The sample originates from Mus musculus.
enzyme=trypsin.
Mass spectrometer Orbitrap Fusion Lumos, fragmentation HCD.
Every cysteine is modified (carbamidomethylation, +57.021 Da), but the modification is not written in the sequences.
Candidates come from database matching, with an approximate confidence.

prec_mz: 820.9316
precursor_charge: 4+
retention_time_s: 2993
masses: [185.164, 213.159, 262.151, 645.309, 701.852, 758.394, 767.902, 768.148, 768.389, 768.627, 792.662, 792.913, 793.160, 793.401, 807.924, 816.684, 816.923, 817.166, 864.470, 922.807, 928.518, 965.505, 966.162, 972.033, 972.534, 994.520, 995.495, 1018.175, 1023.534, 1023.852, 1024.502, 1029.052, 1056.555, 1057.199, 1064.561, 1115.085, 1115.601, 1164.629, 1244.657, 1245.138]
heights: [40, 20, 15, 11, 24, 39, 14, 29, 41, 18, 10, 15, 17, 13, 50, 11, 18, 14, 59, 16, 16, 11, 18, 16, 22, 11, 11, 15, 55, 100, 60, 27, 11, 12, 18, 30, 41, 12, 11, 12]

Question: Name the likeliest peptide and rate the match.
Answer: IVSSKDYCVTANSKLVIITAGARQQEGESR
Estimated confidence: 99%

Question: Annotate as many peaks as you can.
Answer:
185.164 → a2
213.159 → b2
262.151 → y2
645.309 → y12++
701.852 → y13++
758.394 → y14++
768.389 → b14-H2O++
793.401 → b7
807.924 → y15++
816.684 → prec-NH3++++
864.470 → y16++
922.807 → y25+++
928.518 → y17++
965.505 → y26+++
972.033 → y18++
972.534 → y18++ isotope
994.520 → y27+++
1023.534 → y28+++
1029.052 → y19++
1056.555 → y29+++
1064.561 → y20++
1115.085 → y21++
1164.629 → y22++
1244.657 → y23++

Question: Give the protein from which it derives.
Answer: L-lactate dehydrogenase A chain (Ldha, P06151), residues 77 to 106.